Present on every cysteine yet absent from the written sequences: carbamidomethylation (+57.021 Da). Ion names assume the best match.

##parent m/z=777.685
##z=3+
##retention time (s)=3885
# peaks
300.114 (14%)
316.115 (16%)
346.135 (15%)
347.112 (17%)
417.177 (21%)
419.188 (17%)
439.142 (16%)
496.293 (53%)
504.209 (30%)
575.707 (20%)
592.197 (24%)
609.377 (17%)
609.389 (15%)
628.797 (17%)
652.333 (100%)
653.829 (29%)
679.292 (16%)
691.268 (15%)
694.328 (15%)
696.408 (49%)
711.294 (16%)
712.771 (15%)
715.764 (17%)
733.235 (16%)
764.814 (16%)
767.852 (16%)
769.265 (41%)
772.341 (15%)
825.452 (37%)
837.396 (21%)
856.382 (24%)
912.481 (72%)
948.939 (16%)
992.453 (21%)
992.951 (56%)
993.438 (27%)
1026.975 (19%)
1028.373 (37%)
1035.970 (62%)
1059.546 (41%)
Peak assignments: 496.293: y4 | 609.389: y5 +I | 696.408: y6 +S | 825.452: y7 +E | 912.481: y8 +S | 1059.546: y9 +F | 652.333: y11²⁺ +PF | 948.939: y16²⁺ | 992.453: y17²⁺ +S | 1035.970: y18²⁺ +S | 1028.373: b9 | 1026.975: y18-H2O²⁺ | 417.177: b4-H2O | 504.209: b5-H2O
Candidate peptides:
#1 M[+15.9949]LSSSFEDDPFFSESILAHR 99%
Molecular formula: C103H151N25O35S
Bonds covered: 10 of 19
Order not shown by the fragments: M1-L2, S5-D9, P10-F11, L17-R20

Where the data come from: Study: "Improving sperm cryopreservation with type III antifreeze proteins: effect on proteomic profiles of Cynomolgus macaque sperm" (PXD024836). The sample: organism: Macaca fascicularis; material: sperm. Enzyme used for proteolysis: trypsin. Acquisition instrument: timsTOF Pro.